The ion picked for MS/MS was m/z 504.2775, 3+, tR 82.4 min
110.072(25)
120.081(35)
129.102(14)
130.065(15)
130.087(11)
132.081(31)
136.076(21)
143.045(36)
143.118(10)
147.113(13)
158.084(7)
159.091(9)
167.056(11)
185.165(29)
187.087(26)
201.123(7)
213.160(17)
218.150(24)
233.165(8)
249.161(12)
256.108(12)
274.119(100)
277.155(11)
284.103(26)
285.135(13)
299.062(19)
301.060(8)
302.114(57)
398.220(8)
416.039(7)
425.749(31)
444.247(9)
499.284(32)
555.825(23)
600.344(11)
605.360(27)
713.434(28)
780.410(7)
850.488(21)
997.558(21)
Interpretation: DWVIFHLRPEAK
Estimated confidence: secure
Chemical formula: C72H107N19O17 | Precursor mass error: +1.0 ppm | Backbone bonds with an ion: 9 of 11 | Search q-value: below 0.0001 | Protein: Extracellular solute-binding protein, family 5 (Pden_1807, A1B310) | Location: 168-179 | Measured neutral mass: 1509.811 Da | Order not shown by the fragments: D1-W2, P9-E10
What each peak is: 110.072 (imm H) | 120.081 (imm F) | 129.102 (y1-H2O) | 130.087 (y1-NH3) | 147.113 (y1) | 159.091 (imm W) | 185.165 (int(VI-CO)) | 201.123 (y2-NH3) | 213.160 (int(VI)) | 218.150 (y2) | 274.119 (a2) | 284.103 (b2-H2O) | 285.135 (int(FH)) | 302.114 (b2) | 398.220 (int(IFH)) | 425.749 (y7 2+) | 444.247 (y4) | 499.284 (y8 2+) | 555.825 (y9 2+) | 600.344 (y5) | 605.360 (y10 2+) | 713.434 (y6) | 850.488 (y7) | 997.558 (y8)

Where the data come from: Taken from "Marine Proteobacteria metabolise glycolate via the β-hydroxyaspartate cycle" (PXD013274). Species of origin: Paracoccus denitrificans PD1222. Sample conditions: strain: PD1222; material: cells; time: mid-exponential phase; extract: SDS lysate, tryptic peptides (SP3). Digestion: trypsin. What were the spectra measured on? Q Exactive.